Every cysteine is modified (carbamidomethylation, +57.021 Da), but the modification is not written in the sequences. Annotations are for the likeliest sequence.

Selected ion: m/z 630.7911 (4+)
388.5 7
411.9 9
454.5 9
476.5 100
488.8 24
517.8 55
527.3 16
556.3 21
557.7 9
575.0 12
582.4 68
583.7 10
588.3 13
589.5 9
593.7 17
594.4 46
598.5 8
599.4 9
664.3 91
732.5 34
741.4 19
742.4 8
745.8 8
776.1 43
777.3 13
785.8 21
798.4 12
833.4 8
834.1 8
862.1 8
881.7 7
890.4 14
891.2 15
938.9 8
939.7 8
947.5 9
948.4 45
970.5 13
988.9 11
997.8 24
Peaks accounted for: y7++ = 476.5, y11+++ = 488.8, y12+++ = 517.8, b5 = 527.3, y14+++ = 575.0, y9++ = 582.4, y15+++ = 594.4, y11++ = 732.5, b7 = 741.4, b7 M+1 = 742.4, y12++ = 776.1, b8 = 798.4, y14++ = 862.1, y15++ = 890.4, y16-H2O++ = 938.9, b10 = 970.5
Top candidate: KGDIIVDGGN(+0.98)SHYPDTTRRCEE
Confidence: moderate, 70%
Observed mass: 2519.135 Da

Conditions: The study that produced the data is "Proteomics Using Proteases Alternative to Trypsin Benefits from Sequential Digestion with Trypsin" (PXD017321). The sample was prepared from Schizosaccharomyces pombe OY26. The sample: strain: oy26; material: whole cell lysate; extract: in-gel digest with GluC. Proteolysis was carried out with Glu-C. Setup: LTQ Orbitrap Elite, CID. Expect fragment mass errors of up to 0.5 m/z.